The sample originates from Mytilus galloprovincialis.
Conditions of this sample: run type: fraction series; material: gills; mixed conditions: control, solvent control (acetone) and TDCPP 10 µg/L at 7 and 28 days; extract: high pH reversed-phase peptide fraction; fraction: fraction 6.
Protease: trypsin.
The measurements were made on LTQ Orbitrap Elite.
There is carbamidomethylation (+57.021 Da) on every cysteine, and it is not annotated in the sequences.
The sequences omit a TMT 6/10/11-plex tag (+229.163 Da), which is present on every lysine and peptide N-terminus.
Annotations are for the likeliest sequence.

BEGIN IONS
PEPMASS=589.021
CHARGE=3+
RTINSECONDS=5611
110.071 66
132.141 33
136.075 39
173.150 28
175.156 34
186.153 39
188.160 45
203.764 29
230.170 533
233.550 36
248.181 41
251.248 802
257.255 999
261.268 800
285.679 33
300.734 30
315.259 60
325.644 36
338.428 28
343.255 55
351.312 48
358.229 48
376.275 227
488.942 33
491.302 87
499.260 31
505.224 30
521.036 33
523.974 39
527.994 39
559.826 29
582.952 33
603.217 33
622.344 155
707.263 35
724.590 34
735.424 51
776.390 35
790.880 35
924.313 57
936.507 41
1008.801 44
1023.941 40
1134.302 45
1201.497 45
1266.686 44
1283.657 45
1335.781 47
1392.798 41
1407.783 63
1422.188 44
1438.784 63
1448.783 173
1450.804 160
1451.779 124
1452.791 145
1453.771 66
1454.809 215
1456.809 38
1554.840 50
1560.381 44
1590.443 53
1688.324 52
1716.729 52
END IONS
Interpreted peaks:
376.275,y1
491.302,y2
622.344,y3
735.424,y4
936.507,y6
343.255,b1
315.259,a1
230.170,cleaved tag
Peptide: IKENSIMDK (90%)
Modifications: only the fixed ones
Elemental formula: C69[13C]12H140N15[15N]3O22S
Share of listed intensity explained: 18%
Protein: PDZ domain-containing protein GIPC (MGAL_10B080957, A0A8B6EDJ9)
Measured neutral mass: 1764.041 Da
Residues the ladder does not order: K2-E3, N4-S5